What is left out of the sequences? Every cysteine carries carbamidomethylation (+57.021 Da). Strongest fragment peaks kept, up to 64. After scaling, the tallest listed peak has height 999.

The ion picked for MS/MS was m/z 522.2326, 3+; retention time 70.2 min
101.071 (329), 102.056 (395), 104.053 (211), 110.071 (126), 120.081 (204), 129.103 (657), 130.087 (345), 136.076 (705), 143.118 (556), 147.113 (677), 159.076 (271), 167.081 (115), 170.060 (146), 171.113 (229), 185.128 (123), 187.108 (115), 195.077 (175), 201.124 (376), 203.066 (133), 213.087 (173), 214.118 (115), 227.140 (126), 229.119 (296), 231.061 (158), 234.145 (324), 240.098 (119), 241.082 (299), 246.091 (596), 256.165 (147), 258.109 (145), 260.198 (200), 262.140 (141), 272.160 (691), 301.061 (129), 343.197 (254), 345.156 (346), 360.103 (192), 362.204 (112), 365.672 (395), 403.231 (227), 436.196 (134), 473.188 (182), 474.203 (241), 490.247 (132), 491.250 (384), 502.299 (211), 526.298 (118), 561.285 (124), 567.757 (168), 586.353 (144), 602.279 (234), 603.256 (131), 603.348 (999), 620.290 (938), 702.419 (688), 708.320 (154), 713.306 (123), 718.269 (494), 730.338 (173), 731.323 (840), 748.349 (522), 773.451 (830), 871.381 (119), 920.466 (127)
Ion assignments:
147.113	y1 +K
234.145	y2 +S
362.204	y3 +Q
491.250	y4 +E
620.290	y5 +E
748.349	y6 +Q
246.091	b2 +MN
345.156	b3 +V
474.203	b4 +E
718.269	b6 +ED
129.103	y1-H2O
130.087	y1-NH3
602.279	y5-H2O
730.338	y6-H2O
731.323	y6-NH3
365.672	y6-H2O++
708.320	y12-H2O++
473.188	internal-VEED
101.071	immonium Q
102.056	immonium E
104.053	immonium M
Best candidate: MNVEEDVQEEQSK
How sure: 99%
Modified residues: none
Theoretical neutral mass: 1563.6723 Da
Precursor mass error: +2.4 ppm
Bonds covered: 10 of 12
Source protein: Nucleolar protein 14 (NOP14, P78316)
Location: 338-350
Organism: Homo sapiens
Observed mass: 1563.676 Da

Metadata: Organism: Homo sapiens. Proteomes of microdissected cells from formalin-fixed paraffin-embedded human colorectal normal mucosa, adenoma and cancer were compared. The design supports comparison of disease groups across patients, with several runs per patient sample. Sample conditions: material: colorectal tissue, microdissected cells (FFPE); clinical group: cancer. Protease: trypsin. Ion dissociation was performed by HCD.